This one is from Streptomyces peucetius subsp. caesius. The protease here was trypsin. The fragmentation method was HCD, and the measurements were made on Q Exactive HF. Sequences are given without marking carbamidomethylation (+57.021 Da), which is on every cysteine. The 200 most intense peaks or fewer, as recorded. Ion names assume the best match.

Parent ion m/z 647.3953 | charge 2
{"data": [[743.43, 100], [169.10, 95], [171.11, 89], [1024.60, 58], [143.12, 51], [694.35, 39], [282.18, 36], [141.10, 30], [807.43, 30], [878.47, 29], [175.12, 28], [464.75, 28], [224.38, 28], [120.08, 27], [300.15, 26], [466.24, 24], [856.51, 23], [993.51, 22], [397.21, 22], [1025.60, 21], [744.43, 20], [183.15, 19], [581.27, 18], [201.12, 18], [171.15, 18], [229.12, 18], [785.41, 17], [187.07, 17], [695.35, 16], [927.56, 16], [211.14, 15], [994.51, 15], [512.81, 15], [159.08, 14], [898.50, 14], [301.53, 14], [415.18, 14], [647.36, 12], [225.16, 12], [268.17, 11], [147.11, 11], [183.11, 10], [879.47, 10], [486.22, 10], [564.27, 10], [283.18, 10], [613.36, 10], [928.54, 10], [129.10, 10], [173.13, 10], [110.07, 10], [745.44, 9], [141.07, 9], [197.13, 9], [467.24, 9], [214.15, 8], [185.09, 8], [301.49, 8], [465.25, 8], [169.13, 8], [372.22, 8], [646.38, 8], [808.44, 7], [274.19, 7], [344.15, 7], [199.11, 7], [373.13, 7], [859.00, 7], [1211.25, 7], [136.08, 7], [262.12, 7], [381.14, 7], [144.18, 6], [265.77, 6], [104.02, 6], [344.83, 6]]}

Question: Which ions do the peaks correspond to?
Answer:
* 147.11 = y1 +K
* 743.43 = y7
* 372.22 = y7++
* 856.51 = y8 +L
* 927.56 = y9 +A
* 1024.60 = y10 +P
* 512.81 = y10++
* 171.11 = b2 +AV
* 129.10 = y1-H2O
* 143.12 = a2
* 268.17 = internal-VPA
* 282.18 = internal-PAL
* 397.21 = internal-PLAD
* 283.18 = internal-PAL isotope
* 744.43 = y7 isotope
* 745.44 = y7 2nd isotope
* 1025.60 = y10 isotope

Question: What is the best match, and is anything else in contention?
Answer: AVVPALPLADTVK
ID confidence: 0.99
Likely co-fragmented peptide: ADIDAILDQYR, charge 2, m/z 646.83; its peaks: y1 175.12, b2 187.07, b3 300.15, b4 415.18, y3 466.24, y4 581.27, y5 694.35, y6 807.43, y7 878.47, y8 993.51